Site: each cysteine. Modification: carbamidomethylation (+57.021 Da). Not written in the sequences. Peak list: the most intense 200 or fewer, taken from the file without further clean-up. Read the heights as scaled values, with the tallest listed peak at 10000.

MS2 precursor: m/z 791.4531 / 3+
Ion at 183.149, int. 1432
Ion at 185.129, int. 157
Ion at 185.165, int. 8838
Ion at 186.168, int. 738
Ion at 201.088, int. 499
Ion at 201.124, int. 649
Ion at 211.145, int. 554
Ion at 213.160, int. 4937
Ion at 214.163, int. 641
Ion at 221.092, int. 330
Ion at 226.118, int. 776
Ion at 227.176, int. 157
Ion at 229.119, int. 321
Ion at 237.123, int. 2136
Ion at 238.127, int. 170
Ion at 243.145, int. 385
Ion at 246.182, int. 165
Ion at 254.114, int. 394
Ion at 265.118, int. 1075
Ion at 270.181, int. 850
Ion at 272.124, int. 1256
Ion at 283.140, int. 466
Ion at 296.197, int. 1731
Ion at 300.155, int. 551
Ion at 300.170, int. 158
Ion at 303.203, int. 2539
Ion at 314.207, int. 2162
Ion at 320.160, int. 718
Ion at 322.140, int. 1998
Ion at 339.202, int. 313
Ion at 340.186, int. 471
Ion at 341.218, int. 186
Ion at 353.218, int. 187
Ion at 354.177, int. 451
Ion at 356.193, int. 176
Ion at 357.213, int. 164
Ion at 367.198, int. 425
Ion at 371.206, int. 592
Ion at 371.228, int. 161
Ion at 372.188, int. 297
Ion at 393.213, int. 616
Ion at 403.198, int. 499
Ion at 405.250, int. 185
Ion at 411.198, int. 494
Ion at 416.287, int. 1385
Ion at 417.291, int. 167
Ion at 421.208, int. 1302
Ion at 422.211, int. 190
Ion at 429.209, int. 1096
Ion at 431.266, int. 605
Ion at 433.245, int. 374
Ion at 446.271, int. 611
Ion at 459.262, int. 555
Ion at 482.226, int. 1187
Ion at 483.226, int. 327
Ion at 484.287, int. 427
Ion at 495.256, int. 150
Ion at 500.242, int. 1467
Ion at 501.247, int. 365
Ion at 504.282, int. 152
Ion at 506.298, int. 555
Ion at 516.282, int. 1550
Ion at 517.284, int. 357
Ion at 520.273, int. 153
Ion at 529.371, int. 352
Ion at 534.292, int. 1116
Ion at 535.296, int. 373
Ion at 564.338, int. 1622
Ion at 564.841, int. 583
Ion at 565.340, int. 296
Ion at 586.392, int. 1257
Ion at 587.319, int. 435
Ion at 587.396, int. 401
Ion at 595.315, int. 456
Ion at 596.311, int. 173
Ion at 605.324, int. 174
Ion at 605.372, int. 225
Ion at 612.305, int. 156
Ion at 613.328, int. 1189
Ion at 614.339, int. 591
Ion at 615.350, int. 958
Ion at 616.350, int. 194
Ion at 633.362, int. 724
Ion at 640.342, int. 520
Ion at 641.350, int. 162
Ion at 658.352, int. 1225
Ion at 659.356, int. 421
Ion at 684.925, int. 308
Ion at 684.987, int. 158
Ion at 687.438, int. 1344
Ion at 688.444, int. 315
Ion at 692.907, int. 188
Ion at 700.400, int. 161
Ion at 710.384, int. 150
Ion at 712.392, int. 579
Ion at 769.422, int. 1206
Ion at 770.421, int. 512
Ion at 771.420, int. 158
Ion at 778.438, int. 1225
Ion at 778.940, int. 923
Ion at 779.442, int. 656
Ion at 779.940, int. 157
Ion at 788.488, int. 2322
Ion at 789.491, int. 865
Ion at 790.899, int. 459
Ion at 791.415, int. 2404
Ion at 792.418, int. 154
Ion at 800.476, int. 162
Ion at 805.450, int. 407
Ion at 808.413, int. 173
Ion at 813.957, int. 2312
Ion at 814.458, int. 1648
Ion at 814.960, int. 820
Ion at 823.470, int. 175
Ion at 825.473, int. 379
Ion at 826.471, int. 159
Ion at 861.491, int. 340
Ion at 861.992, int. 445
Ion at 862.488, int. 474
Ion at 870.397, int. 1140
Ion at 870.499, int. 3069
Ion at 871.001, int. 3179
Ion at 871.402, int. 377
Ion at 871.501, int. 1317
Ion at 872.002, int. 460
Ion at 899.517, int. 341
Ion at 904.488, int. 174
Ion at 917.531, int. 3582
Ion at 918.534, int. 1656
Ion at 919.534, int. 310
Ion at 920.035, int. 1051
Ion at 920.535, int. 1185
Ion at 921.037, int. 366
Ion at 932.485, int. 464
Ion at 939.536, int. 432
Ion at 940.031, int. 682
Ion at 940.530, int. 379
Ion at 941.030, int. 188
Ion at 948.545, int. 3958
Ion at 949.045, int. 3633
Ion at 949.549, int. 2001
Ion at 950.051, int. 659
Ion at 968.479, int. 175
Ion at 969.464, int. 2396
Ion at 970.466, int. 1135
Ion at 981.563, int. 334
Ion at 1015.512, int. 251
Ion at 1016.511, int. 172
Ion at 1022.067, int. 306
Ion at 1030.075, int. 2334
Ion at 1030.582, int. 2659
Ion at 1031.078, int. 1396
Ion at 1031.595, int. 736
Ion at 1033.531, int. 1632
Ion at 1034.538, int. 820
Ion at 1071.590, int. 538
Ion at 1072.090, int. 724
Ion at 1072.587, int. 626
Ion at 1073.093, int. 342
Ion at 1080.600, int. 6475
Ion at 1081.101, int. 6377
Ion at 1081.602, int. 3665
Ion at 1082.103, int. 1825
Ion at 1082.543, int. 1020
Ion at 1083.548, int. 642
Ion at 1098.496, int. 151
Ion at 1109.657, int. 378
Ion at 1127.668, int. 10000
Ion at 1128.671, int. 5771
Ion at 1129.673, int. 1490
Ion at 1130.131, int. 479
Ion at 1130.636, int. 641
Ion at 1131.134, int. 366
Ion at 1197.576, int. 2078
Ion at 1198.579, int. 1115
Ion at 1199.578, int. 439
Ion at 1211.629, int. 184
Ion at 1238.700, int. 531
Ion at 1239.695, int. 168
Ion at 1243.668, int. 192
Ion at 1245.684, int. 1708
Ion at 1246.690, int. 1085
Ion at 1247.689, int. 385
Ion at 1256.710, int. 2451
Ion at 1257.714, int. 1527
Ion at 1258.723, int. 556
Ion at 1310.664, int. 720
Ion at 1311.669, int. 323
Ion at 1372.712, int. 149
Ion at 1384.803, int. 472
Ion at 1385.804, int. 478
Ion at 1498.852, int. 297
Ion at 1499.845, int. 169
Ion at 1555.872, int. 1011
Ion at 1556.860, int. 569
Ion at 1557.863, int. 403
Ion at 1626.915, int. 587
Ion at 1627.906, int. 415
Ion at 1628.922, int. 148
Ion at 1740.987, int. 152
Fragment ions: 246.182 y2, 303.203 y3, 416.287 y4, 529.371 y5, 586.392 y6, 687.438 y7, 788.488 y8, 917.531 y9, 1127.668 y11, 564.338 y11²⁺, 1256.710 y12, 1384.803 y13, 692.907 y13²⁺, 1498.852 y14, 1555.872 y15, 778.438 y15²⁺, 1626.915 y16, 813.957 y16²⁺, 870.499 y17²⁺, 920.035 y18²⁺, 948.545 y19²⁺, 1030.075 y20²⁺, 1080.600 y21²⁺, 1130.131 y22²⁺, 213.160 b2, 314.207 b3, 534.292 b5, 633.362 b6, 1245.684 b12, 899.517 y9-H2O, 1109.657 y11-H2O, 1238.700 y12-H2O, 805.450 y16-NH3²⁺, 861.491 y17-H2O²⁺, 861.992 y17-NH3²⁺, 939.536 y19-H2O²⁺, 940.031 y19-NH3²⁺, 1071.590 y21-H2O²⁺, 296.197 b3-H2O, 516.282 b5-H2O, 615.350 b6-H2O, 185.165 a2, 506.298 a5, 183.149 int. PI-CO, 185.129 int. LA, 201.124 int. VT, 211.145 int. PI, 221.092 int. YG, 227.176 int. LI, 237.123 int. TY-CO, 243.145 int. NK, 265.118 int. TY, 270.181 int. GVL, 320.160 int. YGV, 322.140 int. TYG, 340.186 int. EPI, 341.218 int. GVLA, 354.177 int. NKE-H2O, 356.193 int. LAGN, 371.206 int. AGNK, 372.188 int. NKE, 421.208 int. VTYG, 429.209 int. GNKE, 433.245 int. YGVL, 186.168 a2+i, 214.163 b2+i, 238.127 int. TY-CO+i, 417.291 y4+i, 422.211 int. VTYG+i, 517.284 b5-H2O+i, 535.296 b5+i, 564.841 y11²⁺+i, 565.340 y11²⁺+2i, 587.396 y6+i, 616.350 b6-H2O+i, 688.444 y7+i, 778.940 y15²⁺+i, 779.442 y15²⁺+2i, 779.940 y15²⁺+3i, 789.491 y8+i, 814.458 y16²⁺+i, 814.960 y16²⁺+2i, 862.488 y17-NH3²⁺+i, 871.001 y17²⁺+i, 871.501 y17²⁺+2i, 872.002 y17²⁺+3i, 918.534 y9+i, 919.534 y9+2i, 920.535 y18²⁺+i, 921.037 y18²⁺+2i, 940.530 y19-NH3²⁺+i, 941.030 y19-NH3²⁺+2i, 949.045 y19²⁺+i, 949.549 y19²⁺+2i, 950.051 y19²⁺+3i, 1030.582 y20²⁺+i, 1031.078 y20²⁺+2i, 1072.090 y21-H2O²⁺+i, 1072.587 y21-H2O²⁺+2i, 1073.093 y21-H2O²⁺+3i, 1081.101 y21²⁺+i, 1081.602 y21²⁺+2i, 1082.103 y21²⁺+3i, 1128.671 y11+i, 1129.673 y11+2i, 1130.636 y22²⁺+i, 1131.134 y22²⁺+2i, 1239.695 y12-H2O+i, 1246.690 b12+i, 1247.689 b12+2i, 1257.714 y12+i, 1258.723 y12+2i, 1385.804 y13+i, 1499.845 y14+i, 1627.906 y16+i, 1628.922 y16+2i
Leading candidate: LVTYGVLAGNKEPIETTGLIGVK
Probability: 99%
Formula: C108H182N26O33
Calculated monoisotopic mass: 2371.3363 Da
Precursor mass error: +0.5 ppm
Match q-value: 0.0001
Protein: Allophycocyanin subunit alpha-B (apcD, P72870)
Location: 91-113
Residues the ladder does not order: P13-I14, V22-K23

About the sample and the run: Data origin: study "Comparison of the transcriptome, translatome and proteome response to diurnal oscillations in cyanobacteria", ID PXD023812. The sample material stems from Synechocystis sp. PCC 6803 substr. GT-I. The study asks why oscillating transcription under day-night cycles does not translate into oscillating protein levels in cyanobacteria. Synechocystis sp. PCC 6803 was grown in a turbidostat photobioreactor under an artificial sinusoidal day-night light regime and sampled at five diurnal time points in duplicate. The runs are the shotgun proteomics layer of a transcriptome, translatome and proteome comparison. Experimental condition: strain: PCC 6803 substrain GT-I; material: cells; medium: BG-11; setting: turbidostat photobioreactor, artificial day-night light regime, 7% CO2. Protein digestion was performed with trypsin. Run on Q Exactive HF, fragmented with HCD.